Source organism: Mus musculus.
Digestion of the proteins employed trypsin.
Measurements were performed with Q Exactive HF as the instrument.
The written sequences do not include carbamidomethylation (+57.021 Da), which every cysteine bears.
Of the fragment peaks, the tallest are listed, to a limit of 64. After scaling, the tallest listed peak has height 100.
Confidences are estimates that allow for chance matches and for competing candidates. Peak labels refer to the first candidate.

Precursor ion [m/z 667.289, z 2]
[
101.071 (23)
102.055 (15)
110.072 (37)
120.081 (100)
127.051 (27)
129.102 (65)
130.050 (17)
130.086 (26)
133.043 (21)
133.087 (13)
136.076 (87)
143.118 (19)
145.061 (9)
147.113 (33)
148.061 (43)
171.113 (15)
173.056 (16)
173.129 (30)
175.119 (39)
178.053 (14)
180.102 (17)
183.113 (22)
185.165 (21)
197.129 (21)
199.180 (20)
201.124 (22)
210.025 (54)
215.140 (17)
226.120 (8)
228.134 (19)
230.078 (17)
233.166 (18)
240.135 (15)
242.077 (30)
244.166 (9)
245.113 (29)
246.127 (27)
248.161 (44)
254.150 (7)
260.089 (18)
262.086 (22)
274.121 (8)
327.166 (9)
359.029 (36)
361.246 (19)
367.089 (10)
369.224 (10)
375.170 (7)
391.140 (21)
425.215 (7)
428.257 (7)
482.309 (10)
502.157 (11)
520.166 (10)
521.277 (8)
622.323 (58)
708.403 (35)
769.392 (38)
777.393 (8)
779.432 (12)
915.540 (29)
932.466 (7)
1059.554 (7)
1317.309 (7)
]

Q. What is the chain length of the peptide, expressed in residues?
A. The peptide is 11 residues long.

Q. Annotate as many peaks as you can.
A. 147.113 is y_1 +K, 248.161 is y_2 +T, 361.246 is y_3 +I, 521.277 is y_4 +C, 622.323 is y_5 +T, 769.392 is y_6 +F, 173.056 is b_2 +GD, 129.102 is y_1-H2O, 130.086 is y_1-NH3, 145.061 is a_2, 375.170 is int(TCI), 120.081 is Imm-F, 133.043 is Imm-C(cam), 136.076 is Imm-Y

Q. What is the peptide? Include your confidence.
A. GDNDYFTCITK
P(correct): 0.99

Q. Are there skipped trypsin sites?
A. None were missed.

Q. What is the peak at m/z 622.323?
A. m/z 622.323 is identified as y_5, representing the last 5 residues (TCITK), charge 1+.

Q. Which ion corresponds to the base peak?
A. The ion observed at m/z 120.081 is Imm-F. It represents the immonium ion of phenylalanine.

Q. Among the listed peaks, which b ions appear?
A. b2.